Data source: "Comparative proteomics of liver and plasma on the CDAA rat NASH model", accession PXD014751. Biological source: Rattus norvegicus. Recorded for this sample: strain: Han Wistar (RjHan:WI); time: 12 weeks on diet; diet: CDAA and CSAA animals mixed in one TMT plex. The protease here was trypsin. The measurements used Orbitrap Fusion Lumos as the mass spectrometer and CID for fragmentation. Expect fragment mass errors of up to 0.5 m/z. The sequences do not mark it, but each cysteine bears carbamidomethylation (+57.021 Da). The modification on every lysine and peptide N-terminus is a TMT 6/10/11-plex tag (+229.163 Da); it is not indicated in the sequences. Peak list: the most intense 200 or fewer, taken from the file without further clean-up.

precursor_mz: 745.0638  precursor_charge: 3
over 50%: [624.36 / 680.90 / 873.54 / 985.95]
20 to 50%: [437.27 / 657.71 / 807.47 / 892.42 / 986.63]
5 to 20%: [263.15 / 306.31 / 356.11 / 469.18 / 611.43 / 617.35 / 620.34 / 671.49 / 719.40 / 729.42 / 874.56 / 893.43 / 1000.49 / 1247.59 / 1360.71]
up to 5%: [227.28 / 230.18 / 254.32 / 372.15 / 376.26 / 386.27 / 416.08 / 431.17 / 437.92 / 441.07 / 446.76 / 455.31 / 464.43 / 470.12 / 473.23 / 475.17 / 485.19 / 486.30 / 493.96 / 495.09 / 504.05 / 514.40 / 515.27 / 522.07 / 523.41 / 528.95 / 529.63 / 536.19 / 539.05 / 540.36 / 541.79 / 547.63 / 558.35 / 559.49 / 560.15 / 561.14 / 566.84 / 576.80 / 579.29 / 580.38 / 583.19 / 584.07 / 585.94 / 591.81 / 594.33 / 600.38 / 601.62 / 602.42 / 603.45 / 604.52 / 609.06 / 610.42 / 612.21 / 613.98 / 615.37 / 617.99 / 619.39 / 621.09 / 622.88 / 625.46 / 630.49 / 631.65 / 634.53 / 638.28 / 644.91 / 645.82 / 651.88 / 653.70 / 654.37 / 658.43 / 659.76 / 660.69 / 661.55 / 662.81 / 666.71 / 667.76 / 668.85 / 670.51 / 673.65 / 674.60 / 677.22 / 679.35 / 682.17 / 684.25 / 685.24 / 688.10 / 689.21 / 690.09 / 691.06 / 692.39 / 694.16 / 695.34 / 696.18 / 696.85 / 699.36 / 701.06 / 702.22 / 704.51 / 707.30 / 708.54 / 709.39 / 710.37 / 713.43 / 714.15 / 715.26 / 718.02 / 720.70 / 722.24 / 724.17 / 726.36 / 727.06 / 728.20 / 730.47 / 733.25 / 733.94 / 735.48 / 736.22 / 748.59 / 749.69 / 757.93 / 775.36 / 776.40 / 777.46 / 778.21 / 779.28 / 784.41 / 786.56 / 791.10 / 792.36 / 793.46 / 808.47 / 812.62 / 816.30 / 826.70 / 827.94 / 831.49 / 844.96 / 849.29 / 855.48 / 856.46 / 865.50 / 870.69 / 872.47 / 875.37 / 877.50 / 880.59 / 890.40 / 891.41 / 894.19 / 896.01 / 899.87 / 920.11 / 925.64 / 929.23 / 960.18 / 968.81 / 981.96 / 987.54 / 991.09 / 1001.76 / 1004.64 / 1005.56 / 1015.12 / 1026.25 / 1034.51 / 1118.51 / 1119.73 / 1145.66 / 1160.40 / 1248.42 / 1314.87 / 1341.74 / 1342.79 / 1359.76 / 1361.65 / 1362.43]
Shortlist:
  ADTM(ox)DLPEELPGVKPF: 99%
Modified residues: oxidation on M4
Calculated monoisotopic mass: 2232.1754 Da
Error: -2.6 ppm
Explained intensity: 63%
Bonds covered: 9 of 15
Ion assignments: 263.15 y2, 620.34 y3, 873.54 y6, 437.27 y6++, 986.63 y7, 493.96 y7++, 671.49 y10++, 779.28 b5, 892.42 b6, 1118.51 b8, 1247.59 b9, 624.36 b9++, 1360.71 b10, 680.90 b10++, 729.42 b11++, 757.93 b12++, 807.47 b13++, 985.95 b14++, 615.37 b9-H2O++, 874.56 y6 M+1, 893.43 b6 M+1, 987.54 y7 M+1, 1248.42 b9 M+1, 1361.65 b10 M+1